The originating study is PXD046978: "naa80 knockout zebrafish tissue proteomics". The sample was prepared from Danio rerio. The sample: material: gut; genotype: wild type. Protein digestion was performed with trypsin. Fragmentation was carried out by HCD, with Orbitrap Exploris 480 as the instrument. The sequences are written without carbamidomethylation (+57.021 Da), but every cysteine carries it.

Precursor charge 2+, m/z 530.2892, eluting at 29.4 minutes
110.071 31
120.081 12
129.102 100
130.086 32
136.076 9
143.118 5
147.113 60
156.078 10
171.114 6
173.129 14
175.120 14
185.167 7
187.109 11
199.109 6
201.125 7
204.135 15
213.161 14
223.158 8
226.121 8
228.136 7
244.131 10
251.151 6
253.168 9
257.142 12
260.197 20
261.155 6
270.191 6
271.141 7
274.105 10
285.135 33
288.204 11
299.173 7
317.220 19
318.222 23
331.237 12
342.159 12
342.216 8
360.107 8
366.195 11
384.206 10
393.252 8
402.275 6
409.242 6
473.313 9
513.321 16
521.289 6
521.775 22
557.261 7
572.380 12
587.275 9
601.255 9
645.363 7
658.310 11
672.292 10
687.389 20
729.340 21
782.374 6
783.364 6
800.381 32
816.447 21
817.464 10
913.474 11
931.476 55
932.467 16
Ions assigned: 147.113 y1, 260.197 y2, 331.237 y3, 402.275 y4, 473.313 y5, 572.380 y6, 816.447 y8, 931.476 y9, 244.131 b2, 587.275 b5, 658.310 b6, 729.340 b7, 800.381 b8, 913.474 b9, 129.102 y1-H2O, 130.086 y1-NH3, 226.121 b2-H2O, 285.135 b5-H2O++, 782.374 b8-H2O, 783.364 b8-NH3, 521.289 precursor-H2O++, 521.775 precursor-NH3++, 143.118 internal VA-CO, 171.114 internal VA, 360.107 internal DED
Proposed peptides:
#1 KDEDVAAALK (0.99)
Molecular formula: C45H78N12O17
Error: +2.9 ppm
Intensity explained: 55%
Cleavages seen: 8 of 9
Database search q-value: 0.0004
Protein match: Parvalbumin-2 (pvalb2, Q9I8V0)
Location: 8-17
Species: Danio rerio
Peptide ends: one end was not made by the enzyme